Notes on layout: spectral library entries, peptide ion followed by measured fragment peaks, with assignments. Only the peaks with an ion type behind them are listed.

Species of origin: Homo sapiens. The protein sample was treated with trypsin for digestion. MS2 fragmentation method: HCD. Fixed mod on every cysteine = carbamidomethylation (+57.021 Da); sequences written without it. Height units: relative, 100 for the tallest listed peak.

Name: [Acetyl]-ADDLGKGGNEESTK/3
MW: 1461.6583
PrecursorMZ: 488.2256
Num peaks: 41
102.0548 6 immonium E
129.1019 67 y_1-H2O
130.0859 9 y_1-NH3
147.1123 18 y_1
186.1233 31 internal-GK
201.0867 36 a_2
201.1229 21 internal-DL-CO
203.0665 2 internal-DD-CO
211.0711 15 b_2-H2O
229.0815 29 b_2
229.1185 5 internal-DL
230.1483 3 y_2-H2O
231.0603 5 internal-DD
248.1603 13 y_2
326.0974 5 b_3-H2O
335.1913 16 y_3
344.1086 44 b_3
411.1857 5 y_8++
464.2348 10 y_4
466.7171 4 y_9-NH3++
475.2311 20 y_9++
494.7397 3 y_10-H2O++
495.2297 5 y_10-NH3++
503.7425 77 y_10++
551.2789 2 y_11-H2O++
551.7761 3 y_11-NH3++
560.2842 52 y_11++
593.2776 9 y_5
608.7907 9 y_12-H2O++
609.2842 8 y_12-NH3++
617.7982 61 y_12++
666.3056 12 y_13-H2O++
675.3109 81 y_13++
707.3161 5 y_6
764.3412 14 y_7
803.3520 3 y_8-H2O
804.3369 3 y_8-NH3
821.3618 100 y_8
949.4515 8 y_9
989.4525 3 y_10-NH3
1006.4778 26 y_10
Confidence: high

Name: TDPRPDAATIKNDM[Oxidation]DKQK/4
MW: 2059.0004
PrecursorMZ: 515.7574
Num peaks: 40
129.1019 100 y_1-H2O
130.0860 14 y_1-NH3
147.1126 18 y_1
189.0866 66 a_2
199.0712 7 b_2-H2O
217.0814 61 b_2
226.1185 5 internal-AAT-H2O
244.1282 6 internal-AAT
257.1602 12 y_2-H2O
258.1441 20 y_2-NH3
275.1708 11 y_2
403.2653 16 y_3
447.7023 7 y_7++
461.7343 6 y_16++++
461.9855 6 y_16++++ M+1
466.2391 38 internal-DPRP
479.7497 11 y_8-CH4SO++
503.2331 6 y_8-NH3++
511.7497 17 y_8++
518.2946 5 y_4
536.2921 5 y_9-CH4SO++
537.2763 30 internal-PRPDA
568.2906 10 y_9++
582.9648 6 y_15+++
586.8160 8 y_10-CH4SO++
601.3302 5 y_5-CH4SO
608.3138 34 internal-PRPDAA
615.3140 58 y_16+++
615.6484 78 y_16+++ M+1
618.8130 9 y_10++
665.3309 16 y_5
689.3394 9 b_13-H2O++
689.8434 10 b_13-H2O++ M+1
716.3587 6 y_6-CH4SO
780.3536 9 y_6
830.3988 21 y_7-CH4SO
876.3935 4 y_7-H2O
894.3962 32 y_7
958.4891 9 y_8-CH4SO
1022.4932 15 y_8
Confidence: high